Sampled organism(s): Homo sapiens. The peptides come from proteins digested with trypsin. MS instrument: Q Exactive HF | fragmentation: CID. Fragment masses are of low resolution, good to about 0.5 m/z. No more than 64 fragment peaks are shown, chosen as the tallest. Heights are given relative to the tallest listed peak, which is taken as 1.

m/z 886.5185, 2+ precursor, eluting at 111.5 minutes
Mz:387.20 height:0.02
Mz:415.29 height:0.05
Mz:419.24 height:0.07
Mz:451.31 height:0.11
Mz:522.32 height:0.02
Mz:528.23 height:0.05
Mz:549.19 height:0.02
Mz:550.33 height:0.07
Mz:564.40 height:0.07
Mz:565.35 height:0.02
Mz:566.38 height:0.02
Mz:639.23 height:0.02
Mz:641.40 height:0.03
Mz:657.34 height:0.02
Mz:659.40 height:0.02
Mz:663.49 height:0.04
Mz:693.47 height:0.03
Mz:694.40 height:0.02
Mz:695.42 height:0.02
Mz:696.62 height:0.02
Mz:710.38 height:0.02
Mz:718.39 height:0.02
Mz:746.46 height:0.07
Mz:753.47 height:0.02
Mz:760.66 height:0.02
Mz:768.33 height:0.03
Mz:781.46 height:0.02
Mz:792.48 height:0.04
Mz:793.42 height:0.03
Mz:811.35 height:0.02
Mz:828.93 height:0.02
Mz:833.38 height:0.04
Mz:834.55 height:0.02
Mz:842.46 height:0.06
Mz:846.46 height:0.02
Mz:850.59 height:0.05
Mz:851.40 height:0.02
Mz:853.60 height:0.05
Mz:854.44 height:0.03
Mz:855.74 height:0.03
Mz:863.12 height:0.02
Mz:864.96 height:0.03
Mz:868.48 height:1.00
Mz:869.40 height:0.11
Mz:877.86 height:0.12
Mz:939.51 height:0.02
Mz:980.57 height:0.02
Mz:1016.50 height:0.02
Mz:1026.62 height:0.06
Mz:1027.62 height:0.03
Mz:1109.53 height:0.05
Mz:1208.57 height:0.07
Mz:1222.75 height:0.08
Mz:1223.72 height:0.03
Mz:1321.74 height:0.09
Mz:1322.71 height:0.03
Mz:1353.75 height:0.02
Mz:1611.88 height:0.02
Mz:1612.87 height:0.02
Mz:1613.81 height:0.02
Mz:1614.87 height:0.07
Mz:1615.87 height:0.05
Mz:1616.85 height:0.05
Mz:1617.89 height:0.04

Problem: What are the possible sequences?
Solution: [TMTpro]-NMPVSFEVIK[TMTpro], very strong

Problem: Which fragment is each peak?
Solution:
- b1, 419.24
- y1, 451.31
- a2, 522.32
- b2, 550.33
- y2, 564.40
- y2 isotope, 565.35
- y3, 663.49
- b4, 746.46
- y4, 792.48
- y4 isotope, 793.42
- b5, 833.38
- b5 isotope, 834.55
- y5, 939.51
- b6, 980.57
- y6, 1026.62
- y6 isotope, 1027.62
- b7, 1109.53
- b8, 1208.57
- y8, 1222.75
- y8 isotope, 1223.72
- b9, 1321.74
- b9 isotope, 1322.71
- y9, 1353.75